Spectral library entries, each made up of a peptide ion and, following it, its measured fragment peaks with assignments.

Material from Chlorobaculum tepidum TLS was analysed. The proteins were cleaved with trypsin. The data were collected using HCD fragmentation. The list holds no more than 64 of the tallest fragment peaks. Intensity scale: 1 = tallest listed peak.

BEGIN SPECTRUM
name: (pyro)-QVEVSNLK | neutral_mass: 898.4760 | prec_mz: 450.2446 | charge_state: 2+
Masse 183.113, Int. 1.000 a2
Masse 183.123, Int. 0.040
Masse 183.149, Int. 0.027
Masse 185.092, Int. 0.044
Masse 185.129, Int. 0.027
Masse 186.088, Int. 0.023
Masse 186.124, Int. 0.047
Masse 187.072, Int. 0.026
Masse 195.076, Int. 0.101
Masse 196.061, Int. 0.035
Masse 199.181, Int. 0.080
Masse 200.140, Int. 0.045
Masse 201.123, Int. 0.094 int VE-CO
Masse 202.082, Int. 0.215 int SN
Masse 204.134, Int. 0.068
Masse 208.108, Int. 0.044
Masse 211.108, Int. 0.253 b2
Masse 215.114, Int. 0.023
Masse 219.113, Int. 0.034
Masse 219.150, Int. 0.035
Masse 227.176, Int. 0.026
Masse 229.118, Int. 0.031 int VE
Masse 232.140, Int. 0.030
Masse 242.186, Int. 0.030 y2-H2O
Masse 247.108, Int. 0.067
Masse 259.075, Int. 0.115
Masse 260.197, Int. 0.218 y2
Masse 277.086, Int. 0.037
Masse 280.166, Int. 0.025
Masse 283.139, Int. 0.024 int VSN-H2O
Masse 287.172, Int. 0.027
Masse 298.140, Int. 0.038
Masse 301.151, Int. 0.055 int VSN
Masse 302.098, Int. 0.034
Masse 303.178, Int. 0.097
Masse 312.156, Int. 0.027 a3
Masse 315.167, Int. 0.048 int SNL
Masse 340.150, Int. 0.107 b3
Masse 344.164, Int. 0.029
Masse 357.214, Int. 0.046 y3-NH3
Masse 360.236, Int. 0.060
Masse 372.160, Int. 0.049
Masse 374.240, Int. 0.102 y3
Masse 376.152, Int. 0.024
Masse 386.214, Int. 0.030 y7-NH3^2
Masse 390.169, Int. 0.028
Masse 412.184, Int. 0.040
Masse 415.183, Int. 0.026
Masse 423.227, Int. 0.024
Masse 423.730, Int. 0.024
Masse 431.273, Int. 0.209
Masse 444.246, Int. 0.072 y4-NH3
Masse 461.272, Int. 0.690 y4
Masse 516.316, Int. 0.027
Masse 525.265, Int. 0.027
Masse 544.356, Int. 0.043
Masse 560.340, Int. 0.228 y5
Masse 657.367, Int. 0.036
Masse 659.384, Int. 0.056
Masse 671.373, Int. 0.140 y6-H2O
Masse 688.413, Int. 0.031
Masse 689.383, Int. 0.116 y6
Masse 774.410, Int. 0.046
Masse 845.446, Int. 0.078
END SPECTRUM
Reliability: confident

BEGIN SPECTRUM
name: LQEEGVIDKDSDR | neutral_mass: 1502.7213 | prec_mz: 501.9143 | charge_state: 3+
Masse 191.118, Int. 0.320
Masse 193.097, Int. 0.099
Masse 210.087, Int. 0.072
Masse 221.092, Int. 0.374
Masse 225.123, Int. 0.076 b2-NH3
Masse 241.083, Int. 0.083
Masse 242.150, Int. 0.103 b2
Masse 259.075, Int. 0.063
Masse 290.114, Int. 0.095
Masse 302.080, Int. 0.063
Masse 308.124, Int. 0.171
Masse 315.171, Int. 0.089
Masse 315.673, Int. 0.135
Masse 316.113, Int. 0.056 int EEG
Masse 339.662, Int. 0.058
Masse 349.682, Int. 0.103
Masse 358.688, Int. 0.089
Masse 369.178, Int. 0.079
Masse 377.178, Int. 0.126 y3
Masse 388.201, Int. 0.060
Masse 410.695, Int. 0.089
Masse 411.193, Int. 0.122
Masse 424.709, Int. 0.076 y7^2
Masse 427.146, Int. 0.091
Masse 432.256, Int. 0.064
Masse 433.263, Int. 0.068
Masse 434.208, Int. 0.061
Masse 437.147, Int. 0.061
Masse 458.551, Int. 0.066
Masse 465.705, Int. 0.113
Masse 469.230, Int. 0.105
Masse 482.884, Int. 0.056
Masse 489.277, Int. 0.301
Masse 492.204, Int. 0.108 y4
Masse 531.285, Int. 0.066
Masse 546.299, Int. 1.000
Masse 567.274, Int. 0.100 y10^2
Masse 620.299, Int. 0.149 y5
Masse 622.790, Int. 0.089 y11-H2O^2
Masse 629.335, Int. 0.119
Masse 630.339, Int. 0.187
Masse 631.797, Int. 0.123 y11^2
Masse 678.312, Int. 0.062
Masse 686.819, Int. 0.059 y12-H2O^2
Masse 687.315, Int. 0.240 y12-NH3^2
Masse 693.334, Int. 0.064
Masse 694.338, Int. 0.145
Masse 716.368, Int. 0.127
Masse 717.372, Int. 0.237
Masse 719.340, Int. 0.132
Masse 720.341, Int. 0.165
Masse 735.326, Int. 0.310 y6
Masse 756.382, Int. 0.084
Masse 773.390, Int. 0.266
Masse 774.393, Int. 0.506
Masse 781.367, Int. 0.109
Masse 783.336, Int. 0.102
Masse 784.339, Int. 0.119
Masse 837.391, Int. 0.073
Masse 838.391, Int. 0.306
Masse 848.410, Int. 0.354 y7
Masse 1004.499, Int. 0.149 y9
Masse 1061.554, Int. 0.055
Masse 1319.134, Int. 0.059
END SPECTRUM
Reliability: confident

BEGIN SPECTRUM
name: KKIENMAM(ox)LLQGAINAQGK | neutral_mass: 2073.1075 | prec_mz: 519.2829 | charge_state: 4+
Masse 185.128, Int. 0.026
Masse 185.165, Int. 0.025
Masse 199.107, Int. 0.032
Masse 204.134, Int. 0.050 y2
Masse 213.087, Int. 0.050
Masse 215.139, Int. 0.026
Masse 219.149, Int. 0.221
Masse 221.085, Int. 0.043
Masse 223.063, Int. 0.057
Masse 225.042, Int. 0.024
Masse 227.103, Int. 0.031
Masse 228.134, Int. 0.026
Masse 233.131, Int. 0.032
Masse 239.095, Int. 0.097
Masse 243.134, Int. 0.025
Masse 247.144, Int. 0.054
Masse 270.145, Int. 0.031
Masse 276.155, Int. 0.026
Masse 281.051, Int. 0.158
Masse 284.125, Int. 0.025
Masse 299.061, Int. 1.000
Masse 302.149, Int. 0.026
Masse 315.166, Int. 0.052 y3-NH3
Masse 322.257, Int. 0.026
Masse 332.192, Int. 0.033 y3
Masse 344.976, Int. 0.151
Masse 345.186, Int. 0.026
Masse 359.029, Int. 0.145
Masse 360.157, Int. 0.028
Masse 370.144, Int. 0.032
Masse 403.199, Int. 0.033
Masse 403.230, Int. 0.077 y4
Masse 408.226, Int. 0.030 b7^2
Masse 415.037, Int. 0.241
Masse 473.229, Int. 0.034 b8-NH3^2
Masse 481.743, Int. 0.096 b8^2
Masse 486.292, Int. 0.025
Masse 501.241, Int. 0.029
Masse 503.716, Int. 0.025
Masse 515.774, Int. 0.030
Masse 517.273, Int. 0.142 y5
Masse 524.288, Int. 0.069
Masse 538.286, Int. 0.041 b9^2
Masse 569.294, Int. 0.053
Masse 600.319, Int. 0.076
Masse 630.356, Int. 0.079 y6
Masse 651.335, Int. 0.028
Masse 678.345, Int. 0.068
Masse 679.854, Int. 0.068
Masse 682.369, Int. 0.030
Masse 689.372, Int. 0.037
Masse 701.395, Int. 0.037 y7
Masse 713.355, Int. 0.023
Masse 729.877, Int. 0.082
Masse 737.388, Int. 0.026
Masse 758.416, Int. 0.122 y8
Masse 791.429, Int. 0.249
Masse 869.454, Int. 0.057 y9-NH3
Masse 886.477, Int. 0.065 y9
Masse 941.441, Int. 0.027
Masse 962.486, Int. 0.035 b8
Masse 1002.555, Int. 0.033
Masse 1002.675, Int. 0.035
Masse 1085.844, Int. 0.029
END SPECTRUM
Reliability: probable
Close rivals: KKIENM(ox)AMLLQGAINAQGK - unlikely

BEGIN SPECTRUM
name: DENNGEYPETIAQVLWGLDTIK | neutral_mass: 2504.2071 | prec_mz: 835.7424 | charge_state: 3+
Masse 180.249, Int. 0.111
Masse 183.112, Int. 0.174
Masse 183.149, Int. 0.120
Masse 185.164, Int. 0.167
Masse 187.144, Int. 0.160
Masse 199.108, Int. 0.167
Masse 199.180, Int. 0.160
Masse 200.102, Int. 0.231
Masse 201.123, Int. 0.247
Masse 215.138, Int. 0.161
Masse 217.082, Int. 0.414 a2
Masse 226.118, Int. 0.158
Masse 227.103, Int. 0.472
Masse 229.119, Int. 0.178
Masse 229.461, Int. 0.115
Masse 233.164, Int. 0.217
Masse 242.149, Int. 0.152
Masse 243.132, Int. 0.146
Masse 245.076, Int. 0.187 b2
Masse 260.197, Int. 0.174 y2
Masse 270.108, Int. 0.138
Masse 281.046, Int. 0.126
Masse 284.124, Int. 0.116
Masse 286.139, Int. 0.167 int GLD
Masse 300.154, Int. 0.366
Masse 310.140, Int. 0.497 int PET-H2O
Masse 310.176, Int. 0.211
Masse 314.753, Int. 0.131
Masse 328.150, Int. 0.329 int PET
Masse 334.137, Int. 0.152
Masse 357.194, Int. 0.148 int LWG
Masse 361.037, Int. 0.160
Masse 361.243, Int. 0.193 y3
Masse 369.176, Int. 0.242
Masse 387.186, Int. 0.182 int GLDT
Masse 413.240, Int. 0.302
Masse 423.226, Int. 0.170
Masse 423.261, Int. 0.152
Masse 472.216, Int. 0.143 int WGLD
Masse 476.271, Int. 0.417 y4
Masse 512.273, Int. 0.162 int PETIA
Masse 545.278, Int. 0.160
Masse 589.355, Int. 0.162 y5
Masse 625.181, Int. 0.154
Masse 625.723, Int. 0.135
Masse 646.377, Int. 0.861 y6
Masse 718.395, Int. 0.140
Masse 739.399, Int. 0.171
Masse 805.260, Int. 0.367 b7-NH3
Masse 822.285, Int. 0.287 b7
Masse 832.455, Int. 1.000 y7
Masse 878.446, Int. 0.247
Masse 945.541, Int. 0.911 y8
Masse 976.485, Int. 0.164
Masse 1002.756, Int. 0.172
Masse 1002.897, Int. 0.177
Masse 1044.606, Int. 0.382 y9
Masse 1133.417, Int. 0.140
Masse 1243.710, Int. 0.200 y11
Masse 1457.838, Int. 0.174 y13
Masse 1516.572, Int. 0.156
END SPECTRUM
Reliability: confident